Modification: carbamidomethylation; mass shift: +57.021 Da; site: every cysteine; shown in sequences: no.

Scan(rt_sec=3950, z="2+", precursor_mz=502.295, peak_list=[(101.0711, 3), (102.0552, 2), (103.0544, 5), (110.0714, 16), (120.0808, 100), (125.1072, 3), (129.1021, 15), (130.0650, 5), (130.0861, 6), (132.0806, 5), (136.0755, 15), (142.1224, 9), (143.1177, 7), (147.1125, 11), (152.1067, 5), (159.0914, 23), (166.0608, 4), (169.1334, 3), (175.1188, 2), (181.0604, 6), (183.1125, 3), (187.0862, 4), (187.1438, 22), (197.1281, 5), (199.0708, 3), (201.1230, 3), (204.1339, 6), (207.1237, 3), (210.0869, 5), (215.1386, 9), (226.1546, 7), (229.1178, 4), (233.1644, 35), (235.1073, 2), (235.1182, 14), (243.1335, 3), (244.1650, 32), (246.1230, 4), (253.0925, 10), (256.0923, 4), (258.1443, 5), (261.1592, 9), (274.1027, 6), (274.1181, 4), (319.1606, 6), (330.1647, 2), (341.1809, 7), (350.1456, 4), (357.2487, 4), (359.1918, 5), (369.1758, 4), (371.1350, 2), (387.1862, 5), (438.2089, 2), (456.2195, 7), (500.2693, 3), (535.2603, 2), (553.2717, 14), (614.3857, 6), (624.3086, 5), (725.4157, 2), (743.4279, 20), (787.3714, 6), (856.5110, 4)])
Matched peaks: imm(E) (102.0552), imm(F) (120.0808), y(1)-H2O (129.1021), y(1)-NH3 (130.0861), y(1) (147.1125), LE-CO internal (215.1386), y(2)-H2O (226.1546), a(2) (233.1644), LE internal (243.1335), y(2) (244.1650), ESG-H2O internal (256.0923), SGI internal (258.1443), b(2) (261.1592), ESG internal (274.1027), LES internal (330.1647), y(3) (357.2487), LESG internal (387.1862), y(6) (614.3857), y(7)-H2O (725.4157), y(7) (743.4279), y(8) (856.5110)
Possible identities:
* FLESGIIPK (confidence 0.99)
Modifications: none; Molecular formula: C48H78N10O13; Monoisotopic mass: 1002.5750 Da; Intensity explained: 51%; Cleavages seen: 6 of 8; Protein's organism: Brugia malayi; Measured neutral mass: 1002.575 Da; Order not fixed by the main ion series: S4-I6

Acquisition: The biological source of the sample is Brugia malayi. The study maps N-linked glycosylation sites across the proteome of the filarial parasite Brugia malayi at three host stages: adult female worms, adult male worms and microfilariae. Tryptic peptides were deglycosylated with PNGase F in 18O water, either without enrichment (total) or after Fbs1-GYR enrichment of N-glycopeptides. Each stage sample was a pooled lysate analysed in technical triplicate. Sample details: material: microfilariae; time: microfilariae; treatment: PNGase F deglycosylation in 18O water; extract: total tryptic peptides (no enrichment). The digestion used trypsin. Fragmentation by HCD; spectra measured on Q Exactive.